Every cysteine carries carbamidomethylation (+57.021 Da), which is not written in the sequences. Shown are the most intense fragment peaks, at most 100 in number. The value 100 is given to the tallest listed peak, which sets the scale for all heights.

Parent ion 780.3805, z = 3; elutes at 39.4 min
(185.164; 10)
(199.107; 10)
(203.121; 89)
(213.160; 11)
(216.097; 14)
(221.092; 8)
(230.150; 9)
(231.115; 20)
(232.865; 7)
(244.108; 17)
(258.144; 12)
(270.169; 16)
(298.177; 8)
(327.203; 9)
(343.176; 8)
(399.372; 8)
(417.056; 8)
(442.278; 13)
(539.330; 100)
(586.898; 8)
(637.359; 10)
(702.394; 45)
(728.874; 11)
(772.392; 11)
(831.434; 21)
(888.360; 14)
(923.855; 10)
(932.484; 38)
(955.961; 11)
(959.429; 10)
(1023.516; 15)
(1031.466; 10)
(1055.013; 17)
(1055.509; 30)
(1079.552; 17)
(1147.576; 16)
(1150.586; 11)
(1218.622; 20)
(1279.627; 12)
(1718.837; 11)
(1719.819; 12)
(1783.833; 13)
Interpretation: MVPTKPM[Oxidation]CVEAFTEYPPLGR
How sure: 99%
PTMs: oxidation on M7
Formula: C104H163N25O30S3
Calculated monoisotopic mass: 2338.1160 Da
Precursor error: +1.6 ppm
Explained intensity: 63%
Backbone bonds with an ion: 10 of 19
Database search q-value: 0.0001
Protein match: Elongation factor 1-alpha (CTHT_0012210, G0S136)
Position in protein: 403-422
Organism: Chaetomium thermophilum
Measured neutral mass: 2338.120 Da
Residues whose order the peaks leave open: M1-V2, P3-T4, K5-V9, P17-R20
Ion assignments:
539.330 y5
203.121 a2
702.394 y6
932.484 y8
1055.509 y18 2+ M+1
831.434 y7
231.115 b2
1055.013 y18 2+
1079.552 y9
270.169 y5 2+
442.278 y4
1279.627 y11
1150.586 y10
955.961 y16 2+
199.107 PT internal
327.203 PTK internal
230.150 TK internal
298.177 VPT internal

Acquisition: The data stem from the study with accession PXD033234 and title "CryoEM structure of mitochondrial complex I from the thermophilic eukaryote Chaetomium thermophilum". The sample was sourced from Thermochaetoides thermophila. Sample conditions: material: purified mitochondrial complex I. Proteolysis was carried out with trypsin. Mass spectrometer: Orbitrap Fusion Lumos. Fragmentation method: HCD.